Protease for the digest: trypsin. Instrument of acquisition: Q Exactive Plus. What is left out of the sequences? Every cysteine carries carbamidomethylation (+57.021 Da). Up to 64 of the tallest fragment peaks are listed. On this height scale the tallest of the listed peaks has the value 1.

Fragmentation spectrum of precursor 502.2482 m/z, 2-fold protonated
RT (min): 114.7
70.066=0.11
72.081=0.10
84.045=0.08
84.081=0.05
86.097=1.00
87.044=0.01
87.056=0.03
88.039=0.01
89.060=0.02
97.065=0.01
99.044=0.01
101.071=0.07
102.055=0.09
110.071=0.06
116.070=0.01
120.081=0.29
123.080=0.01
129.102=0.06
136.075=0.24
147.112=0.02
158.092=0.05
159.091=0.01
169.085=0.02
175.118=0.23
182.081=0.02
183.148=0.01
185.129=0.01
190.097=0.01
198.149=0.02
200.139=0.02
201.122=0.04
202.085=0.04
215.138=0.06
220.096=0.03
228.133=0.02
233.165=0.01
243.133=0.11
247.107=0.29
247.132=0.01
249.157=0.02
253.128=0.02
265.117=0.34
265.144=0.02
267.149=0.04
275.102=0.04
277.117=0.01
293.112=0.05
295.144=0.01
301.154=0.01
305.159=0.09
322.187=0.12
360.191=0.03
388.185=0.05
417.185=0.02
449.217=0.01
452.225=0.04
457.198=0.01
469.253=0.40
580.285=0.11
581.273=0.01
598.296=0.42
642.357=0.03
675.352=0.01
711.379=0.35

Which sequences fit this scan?
EYLEFFR, probability 99%

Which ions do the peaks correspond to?
y1 +R (175.12); y2 +F (322.19); y3 +F (469.25); y4 +E (598.30); y5 +L (711.38); b2 +EY (293.11); y1-NH3 (158.09); y2-NH3 (305.16); y3-NH3 (452.23); y4-H2O (580.29); y4-NH3 (581.27); b2-H2O (275.10); b3-H2O (388.19); a1 (102.06); a2 (265.12); int. LE-CO (215.14); int. LE (243.13); int. FF-CO (267.15); int. EF (277.12); int. FF (295.14); imm(E-H2O) (84.05); imm(L/I) (86.10); imm(F) (120.08); imm(Y) (136.08)

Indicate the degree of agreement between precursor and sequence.
The deviation from the calculated m/z of 502.2478 is +0.8 ppm.

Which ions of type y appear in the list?
y1, y2, y3, y4 and y5.